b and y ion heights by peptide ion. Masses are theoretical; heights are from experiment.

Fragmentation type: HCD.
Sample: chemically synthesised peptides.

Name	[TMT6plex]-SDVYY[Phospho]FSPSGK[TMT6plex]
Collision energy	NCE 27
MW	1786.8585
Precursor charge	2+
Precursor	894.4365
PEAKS
432.2292 [1.000] b2
617.3820 [0.700] y4
531.2976 [0.500] b3
376.2757 [0.430] y1
704.4140 [0.370] y5
1257.5754 [0.330] y8
1356.6438 [0.330] y9
937.3906 [0.320] b5
851.4824 [0.310] y6
433.2972 [0.240] y2
1171.4910 [0.240] b7
1084.4590 [0.230] b6
694.3609 [0.180] b4
1094.5121 [0.180] y7
317.2022 [0.110] b1
1471.6708 [0.110] y10
1412.5973 [0.080] b10
END

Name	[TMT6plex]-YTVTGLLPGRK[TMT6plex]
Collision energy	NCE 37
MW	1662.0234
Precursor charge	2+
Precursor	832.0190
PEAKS
376.2757 [1.000] y1
1270.8044 [0.780] y10
393.2336 [0.770] b1
1070.6884 [0.760] y8
494.2812 [0.730] b2
686.4510 [0.640] y4
977.5869 [0.570] b7
864.5028 [0.550] b6
969.6407 [0.400] y7
751.4188 [0.360] b5
1169.7567 [0.360] y9
593.3496 [0.350] b3
694.3973 [0.250] b4
644.3848 [0.210] b10++
400.2712 [0.130] y5++
635.9059 [0.110] y10++
912.6192 [0.110] y6
1287.7622 [0.110] b10
END

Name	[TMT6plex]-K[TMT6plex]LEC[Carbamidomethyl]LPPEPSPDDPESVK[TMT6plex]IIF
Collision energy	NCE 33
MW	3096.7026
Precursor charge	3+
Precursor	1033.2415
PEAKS
551.8384 [1.000] b5++
1102.6694 [0.680] b5
713.4124 [0.590] b8++
495.2964 [0.530] b4++
600.3647 [0.520] b6++
1161.7081 [0.460] y8
998.5275 [0.330] y16++
989.5854 [0.280] b4
749.5123 [0.190] y4
1425.8176 [0.160] b8
415.2810 [0.130] b3++
836.9534 [0.120] y13++
587.4281 [0.100] b1
744.9110 [0.100] y11++
829.5547 [0.100] b3
935.6127 [0.100] y6
805.4548 [0.090] b10++
1488.8147 [0.090] y11
1276.7350 [0.070] y9
1672.8995 [0.070] y13
848.5807 [0.060] y5
969.0082 [0.060] b13++
648.8911 [0.040] b7++
761.9388 [0.040] b9++
581.3577 [0.030] y8++
294.2177 [0.020] b1++
350.7597 [0.020] b2++
788.4270 [0.020] y12++
911.4947 [0.020] b12++
950.0011 [0.020] y15++
1064.6553 [0.020] y7
1199.7223 [0.020] b6
1391.7620 [0.020] y10
1575.8468 [0.020] y12
1609.9023 [0.020] b10
279.1703 [0.010] y2
1898.9949 [0.010] y15
END

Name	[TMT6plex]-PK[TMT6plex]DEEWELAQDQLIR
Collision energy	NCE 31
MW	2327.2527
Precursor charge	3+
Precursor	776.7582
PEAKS
400.2575 [1.000] b3++
686.8611 [0.769] b7++
743.4031 [0.461] b8++
529.3456 [0.385] y4
175.1190 [0.308] y1
778.9217 [0.308] b9++
843.4683 [0.308] y7
900.4644 [0.308] b11++
529.3001 [0.231] b5++
622.3398 [0.231] b6++
772.4312 [0.231] y6
956.5524 [0.231] y8
464.7788 [0.154] b4++
1085.5950 [0.154] y9
288.2030 [0.077] y2
644.3726 [0.077] y5
964.4937 [0.077] b12++
1077.5778 [0.077] b14++
END

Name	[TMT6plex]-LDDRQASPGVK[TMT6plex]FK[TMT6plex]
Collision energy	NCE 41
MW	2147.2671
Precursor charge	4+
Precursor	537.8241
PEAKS
458.2812 [1.000] b2
564.3383 [0.901] y11+++
567.3760 [0.747] y6++
525.9960 [0.461] y10+++
573.3082 [0.352] b3
365.2083 [0.297] b4++
610.8920 [0.242] y7++
523.3442 [0.231] y2
376.2757 [0.198] y1
518.8496 [0.198] y5++
710.4398 [0.165] y9++
343.2543 [0.154] b1
440.8047 [0.154] y3++
646.4105 [0.154] y8++
490.3389 [0.066] y4++
508.2721 [0.066] b7++
729.4092 [0.066] b4
378.5864 [0.055] y6+++
429.2375 [0.055] b5++
585.3093 [0.055] b9++
464.7561 [0.033] b6++
602.6807 [0.033] y12+++
634.8434 [0.033] b10++
880.6021 [0.033] y3
542.6507 [0.022] b11+++
556.7985 [0.011] b8++
591.6735 [0.011] b12+++
903.5173 [0.011] y12++
1015.5370 [0.011] b7
END

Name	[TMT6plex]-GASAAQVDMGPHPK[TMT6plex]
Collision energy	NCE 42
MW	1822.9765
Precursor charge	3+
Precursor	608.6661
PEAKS
473.3285 [1.000] y2
516.2979 [0.300] b4
587.3350 [0.260] b5
715.3936 [0.240] b6
929.4890 [0.190] b8
376.2757 [0.150] y1
445.2608 [0.090] b3
448.2547 [0.050] y6++
305.6974 [0.040] y3++
358.2288 [0.040] b2
382.7345 [0.040] y5++
814.4620 [0.040] b7
1117.5509 [0.040] b10
287.1917 [0.030] b1
610.3874 [0.030] y3
707.4402 [0.030] y4
764.4617 [0.030] y5
895.5021 [0.020] y6
1060.5294 [0.020] b9
237.1679 [0.010] y2++
354.2237 [0.010] y4++
1010.5291 [0.010] y7
END

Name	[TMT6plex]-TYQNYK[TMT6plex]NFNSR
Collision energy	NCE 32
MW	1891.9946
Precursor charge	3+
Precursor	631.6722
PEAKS
859.9487 [1.000] b10++
628.8556 [0.830] b6++
781.8993 [0.720] y10++
685.8771 [0.530] b7++
816.4327 [0.530] b9++
622.3398 [0.510] b3
175.1190 [0.370] y1
736.3827 [0.370] b4
759.4113 [0.370] b8++
331.2179 [0.270] b1
494.2812 [0.230] b2
636.3383 [0.220] y8++
700.3676 [0.210] y9++
579.3169 [0.170] y7++
262.1510 [0.120] y2
523.2623 [0.110] y4
899.4460 [0.110] b5
994.5632 [0.110] y6
497.7852 [0.090] y6++
376.1939 [0.080] y3
1271.6694 [0.060] y8
END

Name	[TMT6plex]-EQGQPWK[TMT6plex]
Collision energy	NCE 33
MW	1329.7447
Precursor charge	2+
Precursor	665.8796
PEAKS
659.4078 [1.000] y3
672.3514 [0.880] b4
376.2757 [0.360] y1
359.2128 [0.310] b1
487.2714 [0.200] b2
844.4879 [0.190] y5
544.2928 [0.150] b3
562.3550 [0.150] y2
972.5464 [0.150] y6
787.4664 [0.050] y4
END

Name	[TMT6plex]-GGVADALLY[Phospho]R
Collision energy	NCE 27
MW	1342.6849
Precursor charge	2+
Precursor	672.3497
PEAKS
629.3456 [1.000] b5
715.3539 [0.930] y5
175.1190 [0.280] y1
813.4668 [0.140] b7
700.3827 [0.130] b6
926.5508 [0.120] b8
443.2816 [0.100] b3
1169.5806 [0.100] b9
514.3187 [0.080] b4
644.3167 [0.080] y4
901.4179 [0.080] y7
418.1486 [0.070] y2
287.1917 [0.060] b1
830.3808 [0.050] y6
344.2131 [0.040] b2
531.2327 [0.030] y3
1057.5078 [0.030] y9
END

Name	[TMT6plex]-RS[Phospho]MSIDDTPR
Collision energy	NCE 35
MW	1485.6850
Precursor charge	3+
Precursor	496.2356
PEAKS
373.2194 [1.000] y3
277.1385 [0.710] b2++
488.2463 [0.550] y4
175.1190 [0.530] y1
603.2733 [0.530] y5
557.7437 [0.380] b7++
193.6393 [0.350] b1++
500.2302 [0.350] b6++
272.1717 [0.260] y2
716.3574 [0.200] y6
386.1747 [0.160] b4++
803.3893 [0.140] y7
934.4299 [0.110] y8
342.6587 [0.050] b3++
386.2713 [0.050] b1
656.7939 [0.020] b9++
358.6823 [0.010] y6++
END

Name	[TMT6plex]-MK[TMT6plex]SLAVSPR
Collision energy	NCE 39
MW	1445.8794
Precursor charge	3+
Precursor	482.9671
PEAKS
495.3145 [1.000] b5++
175.1190 [0.530] y1
544.8488 [0.450] b6++
459.7960 [0.400] b4++
588.3647 [0.360] b7++
403.2539 [0.190] b3++
529.3093 [0.170] y5
543.8453 [0.160] y8++
636.8911 [0.160] b8++
272.1717 [0.140] y2
359.7379 [0.100] b2++
729.4254 [0.100] y7
361.2107 [0.090] b1
458.2722 [0.090] y4
359.2037 [0.070] y3
642.3933 [0.060] y6
989.6218 [0.020] b5
END